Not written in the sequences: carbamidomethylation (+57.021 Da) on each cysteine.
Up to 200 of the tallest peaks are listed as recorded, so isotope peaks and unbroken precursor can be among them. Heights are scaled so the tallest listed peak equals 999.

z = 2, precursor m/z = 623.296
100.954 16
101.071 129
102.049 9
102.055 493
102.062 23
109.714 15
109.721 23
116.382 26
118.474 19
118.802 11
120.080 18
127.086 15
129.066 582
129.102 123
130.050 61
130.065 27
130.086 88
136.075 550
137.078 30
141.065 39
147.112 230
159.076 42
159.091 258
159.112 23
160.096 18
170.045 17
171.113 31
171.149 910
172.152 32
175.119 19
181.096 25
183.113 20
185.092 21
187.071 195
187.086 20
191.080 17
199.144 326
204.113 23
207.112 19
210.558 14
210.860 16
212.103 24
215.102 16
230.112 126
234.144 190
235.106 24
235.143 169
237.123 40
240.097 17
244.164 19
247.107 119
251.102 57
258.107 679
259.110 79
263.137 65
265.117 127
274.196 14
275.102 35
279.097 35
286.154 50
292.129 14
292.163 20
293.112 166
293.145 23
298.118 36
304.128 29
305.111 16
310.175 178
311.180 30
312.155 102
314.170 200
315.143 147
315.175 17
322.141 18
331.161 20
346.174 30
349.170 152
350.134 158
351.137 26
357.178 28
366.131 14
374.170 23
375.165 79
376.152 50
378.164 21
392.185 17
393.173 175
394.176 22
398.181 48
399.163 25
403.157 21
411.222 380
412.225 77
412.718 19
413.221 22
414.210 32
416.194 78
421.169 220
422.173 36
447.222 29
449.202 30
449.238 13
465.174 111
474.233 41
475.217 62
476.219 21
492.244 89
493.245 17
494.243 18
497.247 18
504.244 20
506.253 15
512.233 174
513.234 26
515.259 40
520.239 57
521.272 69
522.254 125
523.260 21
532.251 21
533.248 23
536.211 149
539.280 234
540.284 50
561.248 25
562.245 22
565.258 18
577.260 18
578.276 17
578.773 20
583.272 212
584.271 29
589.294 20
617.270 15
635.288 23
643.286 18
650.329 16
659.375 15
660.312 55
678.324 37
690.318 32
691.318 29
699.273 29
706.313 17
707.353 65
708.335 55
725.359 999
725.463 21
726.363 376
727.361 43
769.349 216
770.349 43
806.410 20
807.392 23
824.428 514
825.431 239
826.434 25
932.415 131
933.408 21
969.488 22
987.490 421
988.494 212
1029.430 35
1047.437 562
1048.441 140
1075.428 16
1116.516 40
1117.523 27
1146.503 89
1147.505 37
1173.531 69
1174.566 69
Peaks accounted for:
y1-H2O 129.102
y1-NH3 130.086
Imm-Y 136.075
Imm-Y isotope 137.078
y1 147.112
Imm-W 159.091
Imm-W isotope 160.096
a2 171.149
a2 isotope 172.152
b2 199.144
y2 234.144
b3 314.170
b3 isotope 315.175
y3-H2O 331.161
y3 349.170
int. AYD 350.134
int. AYD isotope 351.137
int. YDS 366.131
int. VDY 378.164
int. DYW 465.174
y4 512.233
y4 isotope 513.234
int. DYWA 536.211
y5-H2O 565.258
y5 583.272
y5 isotope 584.271
y6 769.349
y6 isotope 770.349
y7 932.415
y8-H2O 1029.430
y8 1047.437
y8 isotope 1048.441
y9 1146.503
y9 isotope 1147.505
Match: VVDYWAYDSK
Posterior probability: 90%
Modified residues: none | Chemical formula: C59H80N12O18 | Calculated mass: 1244.5714 Da | Matched intensity: 34% | Bonds covered: 9 of 9 | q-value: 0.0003 | Observed mass: 1244.577 Da

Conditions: The sample is from Marchantia polymorpha. The sample: run type: fraction series; material: thallus with rhizoids; pooled conditions: Tak-1, Tak-2, Mpfer-1, Mpmri-1; extract: strong cation exchange fractionation; fraction: SCX fraction 6. The digesting enzyme was trypsin. Instrument = Q Exactive Plus; fragmentation = HCD.